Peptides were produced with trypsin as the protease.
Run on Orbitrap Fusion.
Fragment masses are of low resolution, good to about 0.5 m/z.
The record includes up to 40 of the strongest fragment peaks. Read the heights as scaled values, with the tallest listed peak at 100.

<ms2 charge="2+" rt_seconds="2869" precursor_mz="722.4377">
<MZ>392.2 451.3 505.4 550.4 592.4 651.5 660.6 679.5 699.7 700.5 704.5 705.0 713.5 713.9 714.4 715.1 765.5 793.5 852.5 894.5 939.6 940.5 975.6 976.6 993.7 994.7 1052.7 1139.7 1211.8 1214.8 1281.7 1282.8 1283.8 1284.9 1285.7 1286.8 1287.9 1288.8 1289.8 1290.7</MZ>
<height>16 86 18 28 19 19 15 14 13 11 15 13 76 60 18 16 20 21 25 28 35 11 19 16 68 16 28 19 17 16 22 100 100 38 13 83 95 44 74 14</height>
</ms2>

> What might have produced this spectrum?
[+304.2071]-SLSSNTVK[+304.2071] (high)

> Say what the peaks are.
{"392.2": "b1", "451.3": "y1", "505.4": "b2", "550.4": "y2", "592.4": "b3", "651.5": "y3", "679.5": "b4", "713.5": "precursor-H2O++", "765.5": "y4", "793.5": "b5", "852.5": "y5", "894.5": "b6", "939.6": "y6", "940.5": "y6 isotope", "975.6": "b7-H2O", "993.7": "b7", "994.7": "b7 isotope", "1052.7": "y7"}

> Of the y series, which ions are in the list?
y1, y2, y3, y4, y5, y6 and y7.

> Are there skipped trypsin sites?
Zero.